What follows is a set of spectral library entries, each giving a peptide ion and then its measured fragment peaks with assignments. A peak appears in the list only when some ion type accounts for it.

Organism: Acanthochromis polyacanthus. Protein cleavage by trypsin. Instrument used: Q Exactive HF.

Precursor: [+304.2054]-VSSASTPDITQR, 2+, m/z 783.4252
112.087 7 imm R-NH3
158.093 5 y1-NH3
175.119 52 y1
286.151 11 y2-NH3
303.176 6 y2
305.209 38 cleaved tag
326.172 3 int PDI
376.287 12 a1
387.199 8 y3-NH3
404.224 9 y3
404.278 100 b1
473.298 9 b2-H2O
491.310 13 b2
517.309 79 y4
560.330 6 b3-H2O
578.347 9 b3
615.313 6 y5-NH3
621.382 5 a4
631.372 2 b4-H2O
649.383 8 b4
712.357 8 y6-NH3
729.390 23 y6
736.406 8 b5
819.454 8 b6-H2O
830.429 7 y7
837.455 9 b6
917.473 14 y8
988.503 12 y9
1049.535 21 b8
1075.534 20 y10
1144.566 4 y11-H2O
1162.572 81 y11
Reliability: secure, 99%